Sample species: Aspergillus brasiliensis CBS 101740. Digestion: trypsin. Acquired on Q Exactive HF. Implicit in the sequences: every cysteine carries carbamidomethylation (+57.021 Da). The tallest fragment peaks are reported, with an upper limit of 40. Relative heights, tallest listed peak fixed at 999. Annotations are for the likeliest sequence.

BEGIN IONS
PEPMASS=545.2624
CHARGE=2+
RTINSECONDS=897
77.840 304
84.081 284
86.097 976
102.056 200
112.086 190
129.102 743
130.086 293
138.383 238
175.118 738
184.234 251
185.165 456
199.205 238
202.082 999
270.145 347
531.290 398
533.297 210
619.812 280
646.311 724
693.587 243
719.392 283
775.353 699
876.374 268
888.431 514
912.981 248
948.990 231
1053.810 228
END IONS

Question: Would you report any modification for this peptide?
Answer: None.

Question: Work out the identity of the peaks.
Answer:
175.12,y1 +R
531.29,y4 +EQV
646.31,y5 +D
775.35,y6 +E
888.43,y7 +L
202.08,b2 +SN
86.10,imm(L/I)
102.06,imm(E)
112.09,imm(R-NH3)

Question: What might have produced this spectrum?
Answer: SNLEDEQVR
Confidence: near certain

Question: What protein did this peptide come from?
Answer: Dienelactone hydrolase domain-containing protein (ASPBRDRAFT_45203, A0A1L9UE08), residues 261 to 269.

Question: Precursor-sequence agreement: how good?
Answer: Calculation gives m/z 545.2622, hence an error of +0.4 ppm.

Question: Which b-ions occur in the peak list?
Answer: b2.

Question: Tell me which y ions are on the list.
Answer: y1, y4, y5, y6 and y7.